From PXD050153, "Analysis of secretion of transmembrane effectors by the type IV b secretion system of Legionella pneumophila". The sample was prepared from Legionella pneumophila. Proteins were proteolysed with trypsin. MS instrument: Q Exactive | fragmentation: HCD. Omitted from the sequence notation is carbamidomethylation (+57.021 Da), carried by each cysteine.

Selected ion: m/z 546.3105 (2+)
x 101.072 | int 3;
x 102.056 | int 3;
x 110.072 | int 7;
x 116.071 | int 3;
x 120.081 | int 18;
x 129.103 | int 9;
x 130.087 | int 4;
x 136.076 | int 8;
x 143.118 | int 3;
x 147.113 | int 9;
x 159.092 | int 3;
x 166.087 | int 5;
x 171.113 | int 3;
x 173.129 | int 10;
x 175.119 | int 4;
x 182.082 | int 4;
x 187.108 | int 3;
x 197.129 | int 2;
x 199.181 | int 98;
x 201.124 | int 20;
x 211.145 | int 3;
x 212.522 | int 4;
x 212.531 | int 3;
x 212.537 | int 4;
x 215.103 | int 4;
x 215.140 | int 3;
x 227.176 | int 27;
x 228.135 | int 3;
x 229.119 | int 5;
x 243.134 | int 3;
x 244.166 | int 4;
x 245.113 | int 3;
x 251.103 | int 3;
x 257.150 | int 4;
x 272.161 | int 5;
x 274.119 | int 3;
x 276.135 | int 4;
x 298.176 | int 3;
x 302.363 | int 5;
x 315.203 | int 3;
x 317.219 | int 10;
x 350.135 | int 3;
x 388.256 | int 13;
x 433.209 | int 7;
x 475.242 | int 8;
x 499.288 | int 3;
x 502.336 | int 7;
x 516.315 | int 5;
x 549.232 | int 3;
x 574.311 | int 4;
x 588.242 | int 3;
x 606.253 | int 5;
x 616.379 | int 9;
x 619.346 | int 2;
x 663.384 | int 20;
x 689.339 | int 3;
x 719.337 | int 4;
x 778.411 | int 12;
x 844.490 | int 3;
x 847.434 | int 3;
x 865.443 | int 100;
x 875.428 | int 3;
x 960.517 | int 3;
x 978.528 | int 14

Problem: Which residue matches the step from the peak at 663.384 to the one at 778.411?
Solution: Gap 115.027: aspartate (D), residue mass 115.027.

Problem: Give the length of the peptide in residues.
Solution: Number of residues: 10.

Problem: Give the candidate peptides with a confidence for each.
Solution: LLSDFQAGLK
Confidence: 0.99

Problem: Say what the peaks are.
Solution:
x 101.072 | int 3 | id Imm-Q;
x 102.056 | int 3 | id none;
x 110.072 | int 7 | id none;
x 116.071 | int 3 | id none;
x 120.081 | int 18 | id Imm-F;
x 129.103 | int 9 | id y1-H2O;
x 130.087 | int 4 | id y1-NH3;
x 136.076 | int 8 | id none;
x 143.118 | int 3 | id internal GL-CO;
x 147.113 | int 9 | id y1;
x 159.092 | int 3 | id none;
x 166.087 | int 5 | id none;
x 171.113 | int 3 | id internal GL;
x 173.129 | int 10 | id internal LS-CO;
x 175.119 | int 4 | id none;
x 182.082 | int 4 | id none;
x 187.108 | int 3 | id none;
x 197.129 | int 2 | id none;
x 199.181 | int 98 | id a2;
x 201.124 | int 20 | id internal LS;
x 211.145 | int 3 | id none;
x 212.522 | int 4 | id none;
x 212.531 | int 3 | id none;
x 212.537 | int 4 | id none;
x 215.103 | int 4 | id none;
x 215.140 | int 3 | id none;
x 227.176 | int 27 | id b2;
x 228.135 | int 3 | id none;
x 229.119 | int 5 | id none;
x 243.134 | int 3 | id none;
x 244.166 | int 4 | id none;
x 245.113 | int 3 | id none;
x 251.103 | int 3 | id none;
x 257.150 | int 4 | id none;
x 272.161 | int 5 | id none;
x 274.119 | int 3 | id none;
x 276.135 | int 4 | id internal FQ;
x 298.176 | int 3 | id none;
x 302.363 | int 5 | id none;
x 315.203 | int 3 | id none;
x 317.219 | int 10 | id y3;
x 350.135 | int 3 | id internal SDF;
x 388.256 | int 13 | id y4;
x 433.209 | int 7 | id none;
x 475.242 | int 8 | id none;
x 499.288 | int 3 | id y5-NH3;
x 502.336 | int 7 | id none;
x 516.315 | int 5 | id y5;
x 549.232 | int 3 | id none;
x 574.311 | int 4 | id none;
x 588.242 | int 3 | id none;
x 606.253 | int 5 | id none;
x 616.379 | int 9 | id none;
x 619.346 | int 2 | id none;
x 663.384 | int 20 | id y6;
x 689.339 | int 3 | id none;
x 719.337 | int 4 | id none;
x 778.411 | int 12 | id y7;
x 844.490 | int 3 | id none;
x 847.434 | int 3 | id y8-H2O;
x 865.443 | int 100 | id y8;
x 875.428 | int 3 | id none;
x 960.517 | int 3 | id y9-H2O;
x 978.528 | int 14 | id y9

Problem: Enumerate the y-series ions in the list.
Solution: y1, y3, y4, y5, y6, y7, y8 and y9.

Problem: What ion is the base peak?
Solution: The peak at m/z 865.443 comes from y8, that is, the last 8 residues (SDFQAGLK), charge 1+.